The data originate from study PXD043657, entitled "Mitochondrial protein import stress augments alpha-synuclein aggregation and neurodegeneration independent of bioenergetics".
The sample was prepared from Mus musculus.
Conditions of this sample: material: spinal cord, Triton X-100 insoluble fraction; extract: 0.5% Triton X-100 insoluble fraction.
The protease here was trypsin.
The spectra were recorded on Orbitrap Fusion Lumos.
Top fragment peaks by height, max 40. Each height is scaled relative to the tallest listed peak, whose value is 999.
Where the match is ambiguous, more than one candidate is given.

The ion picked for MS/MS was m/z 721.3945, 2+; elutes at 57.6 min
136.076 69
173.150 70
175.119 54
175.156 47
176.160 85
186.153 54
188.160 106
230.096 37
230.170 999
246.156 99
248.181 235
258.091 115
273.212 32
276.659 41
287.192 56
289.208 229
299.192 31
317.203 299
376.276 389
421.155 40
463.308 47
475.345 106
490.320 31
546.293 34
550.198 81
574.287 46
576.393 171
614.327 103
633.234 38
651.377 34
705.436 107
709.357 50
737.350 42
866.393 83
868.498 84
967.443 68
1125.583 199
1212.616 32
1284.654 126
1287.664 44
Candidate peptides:
- [+229.1629]-SPC[+57.0215]YETVK[+229.1629] 99%
Modifications: a TMT 6/10/11-plex tag on the N-terminus, carbamidomethylation on C3 and a TMT 6/10/11-plex tag on K8 | Chemical formula: C58[13C]8H106N12[15N]2O19S | Calculated mass: 1440.7688 Da | Precursor error: +3.9 ppm | Intensity explained: 70% | Cleavages seen: 6 of 7 | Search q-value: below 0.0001 | Protein match: Tetraspanin-4 (Tspan4, Q9DCK3) | Protein positions: 188-195 | Species: Mus musculus | Neutral mass: 1440.774 Da
Fragment annotation: [(136.076, "imm(Y)"), (230.096, "int(PC[+57.0215]-CO)"), (230.170, "cleaved tag"), (258.091, "int(PC[+57.0215])"), (289.208, "a_1"), (317.203, "b_1"), (376.276, "y_1"), (421.155, "int(PC[+57.0215]Y)"), (475.345, "y_2"), (546.293, "a_3"), (550.198, "int(PC[+57.0215]YE)"), (574.287, "b_3"), (576.393, "y_3"), (705.436, "y_4"), (709.357, "a_4"), (737.350, "b_4"), (866.393, "b_5"), (868.498, "y_5"), (967.443, "b_6"), (1125.583, "y_7")]